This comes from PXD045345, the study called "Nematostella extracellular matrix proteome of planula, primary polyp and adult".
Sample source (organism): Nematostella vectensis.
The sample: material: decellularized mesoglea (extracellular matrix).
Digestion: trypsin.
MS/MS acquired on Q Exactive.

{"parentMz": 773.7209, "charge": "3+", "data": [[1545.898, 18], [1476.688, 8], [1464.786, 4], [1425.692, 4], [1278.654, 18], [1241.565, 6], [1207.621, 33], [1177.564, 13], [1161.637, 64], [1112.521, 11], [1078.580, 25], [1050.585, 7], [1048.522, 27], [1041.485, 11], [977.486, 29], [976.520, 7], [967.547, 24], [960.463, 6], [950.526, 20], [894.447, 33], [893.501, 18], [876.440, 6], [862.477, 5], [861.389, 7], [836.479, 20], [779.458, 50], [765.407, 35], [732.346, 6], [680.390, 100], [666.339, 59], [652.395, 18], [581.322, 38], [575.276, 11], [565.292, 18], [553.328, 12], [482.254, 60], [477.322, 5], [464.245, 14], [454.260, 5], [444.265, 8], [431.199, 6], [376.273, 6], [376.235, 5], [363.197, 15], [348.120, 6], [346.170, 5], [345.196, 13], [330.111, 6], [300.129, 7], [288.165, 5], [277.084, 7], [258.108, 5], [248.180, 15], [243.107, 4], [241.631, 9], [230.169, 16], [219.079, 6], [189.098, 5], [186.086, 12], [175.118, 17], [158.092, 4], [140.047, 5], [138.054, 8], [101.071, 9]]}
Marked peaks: 175.118 y1, 363.197 y3, 464.245 y4, 565.292 y5, 666.339 y6, 765.407 y7, 894.447 y8, 1041.485 y9, 1112.521 y10, 1241.565 y11, 345.196 b1, 482.254 b2, 241.631 b2++, 581.322 b3, 680.390 b4, 779.458 b5, 836.479 b6, 893.501 b7, 950.526 b8, 1078.580 b9, 1207.621 b10, 1278.654 b11, 1425.692 b12, 158.092 y1-NH3, 346.170 y3-NH3, 876.440 y8-H2O, 977.486 y9-CH4SO, 1048.522 y10-CH4SO, 1177.564 y11-CH4SO, 1476.688 y15-CH4SO, 454.260 a2, 553.328 a3, 652.395 a4, 1050.585 a9, 186.086 internal GQ, 219.079 internal AM[Oxidation], 243.107 internal GGQ, 258.108 internal QE, 277.084 internal M[Oxidation]E, 300.129 internal GGGQ, 330.111 internal EAM[Oxidation]-H2O, 348.120 internal EAM[Oxidation], 101.071 imm Q, 230.169 whole tag
Peptide call: [TMT6plex]-DHVVVGGGQEAM[Oxidation]EVTTTSTR
Confidence in the match: high
Calculated monoisotopic mass: 2318.1375 Da
Intensity explained: 79%
Backbone bonds with an ion: 18 of 19
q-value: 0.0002
Neutral mass: 2318.141 Da
Stretches of unproven order: S18-T19